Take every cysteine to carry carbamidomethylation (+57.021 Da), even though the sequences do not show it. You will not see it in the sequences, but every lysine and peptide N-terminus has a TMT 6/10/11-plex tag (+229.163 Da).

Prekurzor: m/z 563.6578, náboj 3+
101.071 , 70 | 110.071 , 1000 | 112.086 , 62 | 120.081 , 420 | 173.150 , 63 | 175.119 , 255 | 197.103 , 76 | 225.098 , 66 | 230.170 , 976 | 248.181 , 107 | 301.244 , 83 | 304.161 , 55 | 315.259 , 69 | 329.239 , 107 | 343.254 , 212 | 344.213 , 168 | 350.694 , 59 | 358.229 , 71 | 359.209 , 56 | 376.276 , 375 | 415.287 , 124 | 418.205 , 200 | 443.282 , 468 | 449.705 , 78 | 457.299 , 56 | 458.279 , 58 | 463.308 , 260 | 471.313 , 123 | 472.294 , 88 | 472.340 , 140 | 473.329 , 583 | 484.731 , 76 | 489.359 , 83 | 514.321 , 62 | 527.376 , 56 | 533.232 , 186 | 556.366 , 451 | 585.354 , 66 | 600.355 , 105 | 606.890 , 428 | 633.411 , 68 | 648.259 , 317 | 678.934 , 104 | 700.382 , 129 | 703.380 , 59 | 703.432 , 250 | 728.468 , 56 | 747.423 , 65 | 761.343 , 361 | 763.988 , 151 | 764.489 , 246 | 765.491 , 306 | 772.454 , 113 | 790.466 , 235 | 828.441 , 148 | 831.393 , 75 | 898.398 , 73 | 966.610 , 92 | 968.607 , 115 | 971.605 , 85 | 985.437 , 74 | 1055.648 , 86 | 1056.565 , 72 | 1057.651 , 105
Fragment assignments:
376.276 → y1
463.308 → y2
633.411 → y4
343.254 → b1
457.299 → b2
585.354 → b3
700.382 → b4
828.441 → b5
315.259 → a1
101.071 → Imm-Q
230.170 → whole tag
Sequences that fit: {"LNQDQLDAVSK": 0.90}
Calculated monoisotopic mass: 1687.9510 Da
Error: +0.3 ppm
Bond coverage: 8 of 10
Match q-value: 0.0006
Residues whose order the peaks leave open: L6-D7, A8-V9

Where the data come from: Sample from Rattus norvegicus. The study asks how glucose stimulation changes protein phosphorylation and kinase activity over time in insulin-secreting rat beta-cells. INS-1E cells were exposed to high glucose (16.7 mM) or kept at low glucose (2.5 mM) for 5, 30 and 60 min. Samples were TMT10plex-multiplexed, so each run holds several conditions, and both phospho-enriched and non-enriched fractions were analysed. Recorded for this sample: strain: INS-1E; material: cell lysate; medium: Krebs-Ringer bicarbonate HEPES buffer; multiplexed conditions: high glucose 16.7 mM and low glucose 2.5 mM at 5, 30 and 60 min. Digestion of the proteins employed trypsin. Mass spectrometer used: LTQ Orbitrap Elite.